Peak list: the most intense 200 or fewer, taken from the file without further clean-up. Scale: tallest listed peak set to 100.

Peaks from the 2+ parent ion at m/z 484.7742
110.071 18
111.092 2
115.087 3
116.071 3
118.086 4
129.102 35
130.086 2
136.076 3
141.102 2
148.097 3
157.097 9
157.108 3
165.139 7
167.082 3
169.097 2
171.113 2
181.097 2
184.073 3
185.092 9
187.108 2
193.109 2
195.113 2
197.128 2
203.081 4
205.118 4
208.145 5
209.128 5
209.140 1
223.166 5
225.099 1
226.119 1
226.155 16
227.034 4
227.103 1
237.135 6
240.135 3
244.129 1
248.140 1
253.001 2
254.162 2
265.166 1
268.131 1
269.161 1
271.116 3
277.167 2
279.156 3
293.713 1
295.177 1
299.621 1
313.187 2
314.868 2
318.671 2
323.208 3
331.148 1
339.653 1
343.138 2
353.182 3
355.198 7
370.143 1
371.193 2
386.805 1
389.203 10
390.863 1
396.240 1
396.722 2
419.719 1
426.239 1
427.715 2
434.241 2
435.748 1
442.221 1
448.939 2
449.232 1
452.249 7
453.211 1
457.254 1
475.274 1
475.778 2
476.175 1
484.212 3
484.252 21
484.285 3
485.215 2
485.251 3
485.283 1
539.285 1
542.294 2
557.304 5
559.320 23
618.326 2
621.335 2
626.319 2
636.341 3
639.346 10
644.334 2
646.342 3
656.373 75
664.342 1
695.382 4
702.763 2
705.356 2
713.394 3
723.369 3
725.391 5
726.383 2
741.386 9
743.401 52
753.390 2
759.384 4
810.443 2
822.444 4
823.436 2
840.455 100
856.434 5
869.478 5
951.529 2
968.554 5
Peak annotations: 118.086 = y1 +V; 205.118 = y2 +S; 389.203 = y4 +PS; 646.342 = y6 +KE; 743.401 = y7 +P; 840.455 = y8 +P; 226.155 = b2 +KP; 323.208 = b3 +P; 426.239 = b8^2+; 187.108 = y2-H2O; 371.193 = y4-H2O; 725.391 = y7-H2O; 822.444 = y8-H2O; 208.145 = b2-H2O; 209.128 = b2-NH3; 355.198 = internal PKE; 452.249 = internal PPKE; 539.285 = internal PKEPS; 626.319 = internal PKEPSS
Proposed sequence: KPPKEPSSV
Estimated confidence: 98%
Mods: none | Calculated mass: 967.5338 Da | Error: +0.0 ppm | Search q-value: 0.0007 | Protein match: La-related protein 4 (LARP4, Q71RC2) | Protein positions: 625-633 | Organism: Homo sapiens | Order not shown by the fragments: K4-E5, P6-S7

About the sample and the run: The sample was obtained from Homo sapiens. Recorded for this sample: material: lung tumor tissue; clinical group: non-small cell lung carcinoma; extract: MHC class I immunoprecipitation (W6/32), eluted peptides. Keep in mind that nobody digested this sample with a protease before measuring it. The instrument used was orbitrap.